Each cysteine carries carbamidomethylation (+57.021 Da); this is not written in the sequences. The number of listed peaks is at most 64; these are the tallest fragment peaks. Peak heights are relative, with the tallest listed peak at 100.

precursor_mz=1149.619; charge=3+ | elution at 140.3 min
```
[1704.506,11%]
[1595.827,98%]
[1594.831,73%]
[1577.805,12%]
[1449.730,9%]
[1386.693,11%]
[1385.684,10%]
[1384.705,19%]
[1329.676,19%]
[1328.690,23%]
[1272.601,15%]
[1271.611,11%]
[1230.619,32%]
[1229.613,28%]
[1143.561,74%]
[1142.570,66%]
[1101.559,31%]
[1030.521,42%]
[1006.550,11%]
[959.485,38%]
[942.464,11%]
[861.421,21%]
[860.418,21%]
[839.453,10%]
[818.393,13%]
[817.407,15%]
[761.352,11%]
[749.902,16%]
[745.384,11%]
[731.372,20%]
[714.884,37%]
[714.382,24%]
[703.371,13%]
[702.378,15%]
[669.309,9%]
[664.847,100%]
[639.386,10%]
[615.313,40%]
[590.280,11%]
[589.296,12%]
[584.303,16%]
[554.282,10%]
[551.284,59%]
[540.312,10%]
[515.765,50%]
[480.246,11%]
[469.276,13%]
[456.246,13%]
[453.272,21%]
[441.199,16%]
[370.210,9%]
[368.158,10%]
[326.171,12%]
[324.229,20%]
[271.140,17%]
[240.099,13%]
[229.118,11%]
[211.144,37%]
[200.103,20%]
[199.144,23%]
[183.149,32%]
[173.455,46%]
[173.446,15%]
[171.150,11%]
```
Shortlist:
- VVEQQFEVAAQVVAAGLIPIIEPEVDINNVDK, probability 99%
Mods: none | Chemical formula: C155H252N38O50 | Cleavages seen: 17 of 31 | Protein: Fructose-bisphosphate aldolase class 1 (fda, Q8RGH3) | Residues: 155-186 | Measured neutral mass: 3445.835 Da
Matched peaks:
a2 171.15
b2 199.14
int(AAG) 200.10
int(AAQ) 271.14
int(LIP) 324.23
int(PEV) 326.17
int(VAAQ) 370.21
int(PEVD) 441.20
int(PIIE) 453.27
b4 456.25
int(PEVDI) 554.28
b5 584.30
y5 589.30
y6 702.38
b6 731.37
y7 817.41
b7 860.42
b7 iso1 861.42
b8-NH3 942.46
b8 959.49
b9 1030.52
b10 1101.56
y10 1142.57
b11 1229.61
b11 iso1 1230.62
y11 1271.61
b12 1328.69
y12 1384.71
y14-NH3 1577.81
y14 1594.83
y14 iso1 1595.83

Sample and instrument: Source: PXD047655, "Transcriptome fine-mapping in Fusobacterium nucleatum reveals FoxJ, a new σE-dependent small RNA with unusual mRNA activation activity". The sample analysed here came from Fusobacterium nucleatum subsp. nucleatum ATCC 23726. The sample: strain: ATCC 23726; material: cells; genome: NZ_CP028109.1. enzyme=trypsin. Note that the data were acquired on Orbitrap Fusion with HCD fragmentation.